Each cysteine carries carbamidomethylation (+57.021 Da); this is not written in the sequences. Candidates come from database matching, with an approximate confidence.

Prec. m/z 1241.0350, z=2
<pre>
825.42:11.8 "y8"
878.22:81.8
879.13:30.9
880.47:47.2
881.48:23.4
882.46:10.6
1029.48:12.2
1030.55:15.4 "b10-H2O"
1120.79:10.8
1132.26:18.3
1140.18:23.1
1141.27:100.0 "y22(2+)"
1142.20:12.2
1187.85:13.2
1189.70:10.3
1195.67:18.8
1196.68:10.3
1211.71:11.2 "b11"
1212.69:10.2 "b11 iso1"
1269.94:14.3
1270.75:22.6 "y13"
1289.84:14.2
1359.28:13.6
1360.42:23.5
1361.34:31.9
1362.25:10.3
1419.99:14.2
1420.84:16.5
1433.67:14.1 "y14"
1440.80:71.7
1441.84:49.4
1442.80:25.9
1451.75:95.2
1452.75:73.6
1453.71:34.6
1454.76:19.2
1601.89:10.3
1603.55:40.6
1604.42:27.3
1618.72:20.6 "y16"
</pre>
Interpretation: AEPHDALEGQYGTGDDSGYGSNLK, 60%; alternatively something else, 40%
Precursor neutral mass: 2480.055 Da

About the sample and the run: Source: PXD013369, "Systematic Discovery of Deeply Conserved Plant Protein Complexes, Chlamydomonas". Material from Chlamydomonas reinhardtii was analysed. Sample conditions: run type: fraction series; strain: UTEX 2337 (cell wall-less); material: whole cells; extract: nuclear extract (CelLytic PN kit); method: size exclusion fractionation (BioSep-SEC-s4000), Orbitrap Fusion; fraction: 27. The proteins had been digested by trypsin. Fragment tolerance: 0.5 m/z.